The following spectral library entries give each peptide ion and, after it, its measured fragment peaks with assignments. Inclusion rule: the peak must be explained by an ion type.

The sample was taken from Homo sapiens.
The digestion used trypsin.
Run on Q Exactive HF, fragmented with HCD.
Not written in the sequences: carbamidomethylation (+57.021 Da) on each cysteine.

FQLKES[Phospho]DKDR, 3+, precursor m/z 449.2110
120.0812 (1.000) (immonium F); 175.1194 (0.127) (y1); 258.1452 (0.045) (int KE); 259.1081 (0.046) (b2-NH3); 267.1383 (0.036) (y4++)
276.1344 (0.124) (b2); 290.1463 (0.047) (y2); 416.5511 (0.402) (precursor-H3PO4+++); 418.2409 (0.078) (y3); 430.2173 (0.160) (y7-H3PO4++)
486.7595 (0.590) (y8-H3PO4++); 533.2693 (0.052) (y4); 535.7480 (0.208) (y8++); 550.7890 (0.109) (y9-H3PO4++); 590.7706 (0.032) (y9-H2O++)
591.2674 (0.069) (y9-NH3++); 602.2897 (0.072) (y5-H3PO4); 731.3326 (0.191) (y6-H3PO4)
Posterior probability: 99%

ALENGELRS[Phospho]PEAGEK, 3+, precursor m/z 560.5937
129.1026 (0.549) (y1-H2O); 130.0865 (0.144) (y1-NH3); 147.1130 (0.367) (y1); 157.1338 (1.000) (a2); 185.1286 (0.448) (b2)
314.1711 (0.081) (b3); 333.1771 (0.092) (y3); 404.2136 (0.196) (y4); 484.7634 (0.072) (y9-H3PO4++); 533.7499 (0.074) (y9++)
630.3084 (0.175) (y6); 634.8153 (0.196) (y12-H3PO4++); 635.3171 (0.212) (y12-H3PO4++ isotope); 683.8032 (0.193) (y12++); 684.3054 (0.302) (y12++ isotope)
699.3375 (0.332) (y7-H3PO4); 739.3188 (0.319) (y13-H2O++); 739.8211 (0.423) (y13-H2O++ isotope); 748.3244 (0.249) (y13++); 748.8286 (0.395) (y13++ isotope)
Posterior probability: 99%

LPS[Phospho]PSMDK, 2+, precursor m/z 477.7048
129.1027 (0.110) (y1-H2O); 130.0865 (0.059) (y1-NH3); 147.1129 (0.073) (y1); 183.1495 (0.032) (a2); 211.1443 (0.083) (b2)
323.6472 (0.076) (y6-H3PO4++); 372.1732 (0.082) (y7-H3PO4++); 378.1431 (0.030) (b3); 421.1621 (1.000) (y7++); 577.2651 (0.172) (y5)
646.2871 (0.103) (y6-H3PO4); 743.3406 (0.140) (y7-H3PO4); 744.2654 (0.040) (y6); 841.3170 (0.059) (y7)
Posterior probability: 99%